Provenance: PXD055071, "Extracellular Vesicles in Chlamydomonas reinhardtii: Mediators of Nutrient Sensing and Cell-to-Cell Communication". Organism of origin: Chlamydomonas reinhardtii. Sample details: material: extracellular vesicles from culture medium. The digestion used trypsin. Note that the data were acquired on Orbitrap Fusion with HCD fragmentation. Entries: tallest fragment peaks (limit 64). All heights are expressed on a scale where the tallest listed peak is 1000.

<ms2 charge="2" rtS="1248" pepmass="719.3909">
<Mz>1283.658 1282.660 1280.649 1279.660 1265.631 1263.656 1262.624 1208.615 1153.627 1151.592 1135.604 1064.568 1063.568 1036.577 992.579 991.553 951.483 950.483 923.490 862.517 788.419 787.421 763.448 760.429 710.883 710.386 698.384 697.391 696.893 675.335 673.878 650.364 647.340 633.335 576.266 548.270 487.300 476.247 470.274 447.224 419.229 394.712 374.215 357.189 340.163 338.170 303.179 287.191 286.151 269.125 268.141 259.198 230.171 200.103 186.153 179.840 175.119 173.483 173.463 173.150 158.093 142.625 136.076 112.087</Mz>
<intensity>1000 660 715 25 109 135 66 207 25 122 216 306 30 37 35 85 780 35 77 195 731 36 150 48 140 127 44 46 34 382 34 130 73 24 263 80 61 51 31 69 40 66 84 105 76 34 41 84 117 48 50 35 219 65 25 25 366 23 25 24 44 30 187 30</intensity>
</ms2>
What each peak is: b6 at 951.483; b5 at 788.419; b4 at 675.335; y1 at 175.119; b7 at 1064.568; b3 at 576.266; tag ion at 230.171; b8 at 1135.604; y7 at 862.517; Y immonium at 136.076; y6 at 763.448; p-NH3++ at 710.883; b9 at 1263.656; y5 at 650.364; p-H2O++ at 710.386; y9 at 1151.592; y2-NH3 at 286.151; y3-NH3 at 357.189; y8 at 991.553; y3 at 374.215; b1 at 287.191; a3 at 548.270; a6 at 923.490; a4 at 647.340; b2 at 447.224; internal-AQ at 200.103; y4 at 487.300; a5 at 760.429; y1-NH3 at 158.093; y2 at 303.179; a2 at 419.229; a7 at 1036.577; a1 at 259.198; y4-NH3 at 470.274; R-NH3 immonium at 112.087; y5-NH3 at 633.335
Sequences that fit:
* [TMT6plex]-GC[Carbamidomethyl]EVLYIAQR (99%)
Molecular formula: C60[13C]4H105N16[15N]O18S | Monoisotopic mass: 1436.7649 Da | Cleavages seen: 9 of 9 | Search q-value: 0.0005 | Measured neutral mass: 1436.767 Da